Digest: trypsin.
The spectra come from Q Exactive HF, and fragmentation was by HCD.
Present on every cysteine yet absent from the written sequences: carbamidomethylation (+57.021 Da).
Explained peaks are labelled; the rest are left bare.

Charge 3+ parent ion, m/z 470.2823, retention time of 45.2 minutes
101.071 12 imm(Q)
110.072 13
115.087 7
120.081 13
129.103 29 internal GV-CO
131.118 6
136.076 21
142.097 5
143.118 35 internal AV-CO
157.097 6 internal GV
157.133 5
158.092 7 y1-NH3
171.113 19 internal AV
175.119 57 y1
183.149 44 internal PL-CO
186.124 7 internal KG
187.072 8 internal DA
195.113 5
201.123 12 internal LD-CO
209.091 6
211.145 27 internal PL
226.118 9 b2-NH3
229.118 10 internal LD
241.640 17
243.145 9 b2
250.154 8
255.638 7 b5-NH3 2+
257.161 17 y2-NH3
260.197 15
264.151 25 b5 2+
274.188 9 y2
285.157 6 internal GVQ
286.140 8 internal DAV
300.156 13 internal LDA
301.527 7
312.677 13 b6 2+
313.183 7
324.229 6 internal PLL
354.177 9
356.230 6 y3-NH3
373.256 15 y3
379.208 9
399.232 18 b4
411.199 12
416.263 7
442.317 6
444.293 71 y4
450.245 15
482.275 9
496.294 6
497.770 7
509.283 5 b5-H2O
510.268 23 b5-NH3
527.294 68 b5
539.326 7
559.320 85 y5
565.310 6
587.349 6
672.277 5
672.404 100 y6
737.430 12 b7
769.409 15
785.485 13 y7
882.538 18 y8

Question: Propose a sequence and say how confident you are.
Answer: NKGVQPLLDAVVR 0.99

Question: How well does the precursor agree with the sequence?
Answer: From the calculated m/z, 470.2805, an error of +3.7 ppm follows.

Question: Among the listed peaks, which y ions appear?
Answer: y1, y2, y3, y4, y5, y6, y7 and y8.

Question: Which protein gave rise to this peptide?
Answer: Elongation factor G (fusA, A0ABY6IAE1), residues 277 to 289.